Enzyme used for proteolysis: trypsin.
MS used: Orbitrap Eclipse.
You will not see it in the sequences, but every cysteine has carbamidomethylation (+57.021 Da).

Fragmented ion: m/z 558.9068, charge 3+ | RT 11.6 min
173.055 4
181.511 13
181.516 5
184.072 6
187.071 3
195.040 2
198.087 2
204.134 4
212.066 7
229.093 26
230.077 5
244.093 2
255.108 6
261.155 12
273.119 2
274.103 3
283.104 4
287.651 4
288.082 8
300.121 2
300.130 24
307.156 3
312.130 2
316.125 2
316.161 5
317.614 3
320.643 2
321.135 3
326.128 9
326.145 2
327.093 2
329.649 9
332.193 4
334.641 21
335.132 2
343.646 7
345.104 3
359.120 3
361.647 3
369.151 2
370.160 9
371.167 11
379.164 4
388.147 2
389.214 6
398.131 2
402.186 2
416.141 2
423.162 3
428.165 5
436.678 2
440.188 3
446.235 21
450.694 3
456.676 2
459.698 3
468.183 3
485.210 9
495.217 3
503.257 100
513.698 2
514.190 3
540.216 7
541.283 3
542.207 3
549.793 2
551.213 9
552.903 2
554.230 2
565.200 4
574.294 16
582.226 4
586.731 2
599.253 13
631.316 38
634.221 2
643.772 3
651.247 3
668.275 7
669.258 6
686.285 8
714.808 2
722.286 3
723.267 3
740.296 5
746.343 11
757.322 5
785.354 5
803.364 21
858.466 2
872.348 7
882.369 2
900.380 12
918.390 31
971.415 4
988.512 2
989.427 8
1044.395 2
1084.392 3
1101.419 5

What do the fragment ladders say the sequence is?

The precursor m/z of 558.9068 at charge 3+ translates to a neutral mass of 1673.699 Da.

Take water plus a proton (19.018) as the start and read the y series from the C-terminus:
y2 204.134: +185.116 = tentatively G + K, order unknown
y3 261.155: +57.021 = G
y4 332.193: +71.038 = A
y5 389.214: +57.021 = G
y6 446.235: +57.021 = G
y7 503.257: +57.022 = G
y8 574.294: +71.037 = A
y9 631.316: +57.022 = G
y10 746.343: +115.027 = D
y11 803.364: +57.021 = G
y12 918.390: +115.026 = D
y13 989.427: +71.037 = A
Whole peptide (MH+) minus the last y ion: 685.28 = an open gap

b ions in order from the N-terminus, measured from a proton (1.007):
b2 229.093: +228.086 = tentatively M + P, or N + N, order unknown
b3 300.130: +71.037 = A
b4 371.167: +71.037 = A
b5 485.210: +114.043 = N
b6 599.253: +114.043 = N
b7 686.285: +87.032 = S
b8 757.322: +71.037 = A
b9 872.348: +115.026 = D
b11 1044.395: +172.047 = tentatively D + G, order unknown
b12 1101.419: +57.024 = G

Together the steps give {228.086}AANNSADGDGAGGGAG{185.116}, with each open stretch written as its mass.

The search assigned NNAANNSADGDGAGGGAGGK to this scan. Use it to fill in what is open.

The gap of 228.086 is NN, calculated 228.086.
The gap of 185.116 is GK, calculated 185.116.
Peptide mass: 1673.699 Da (calculated).

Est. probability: 0.99
Explained peaks: int DG 173.055, int AD 187.071, y2 204.134, b2-NH3 212.066, b2 229.093, int GDG 230.077, int ADG 244.093, int NSA-H2O 255.108, y3 261.155, int NSA 273.119, int SAD 274.103, b3-NH3 283.104, y8^2 287.651, int DGD 288.082, b3 300.130, int NNS 316.125, y9^2 316.161, y4 332.193, int DGDG 345.104, int ADGD 359.120, b4 371.167, int NSAD 388.147, y5 389.214, y11^2 402.186, y6 446.235, y12-H2O^2 450.694, y12^2 459.698, b5-NH3 468.183, b5 485.210, y13^2 495.217, y7 503.257, prec-H2O^3 552.903, y8 574.294, b6-NH3 582.226, b6 599.253, y9 631.316, y16-H2O^2 643.772, b7-H2O 668.275, b7-NH3 669.258, b7 686.285, y18-H2O^2 714.808, b8-NH3 740.296, y10 746.343, b8 757.322, y11-H2O 785.354, y11 803.364, b9 872.348, y12-H2O 900.380, y12 918.390, y13-H2O 971.415, y13 989.427, b11 1044.395, b12-NH3 1084.392, b12 1101.419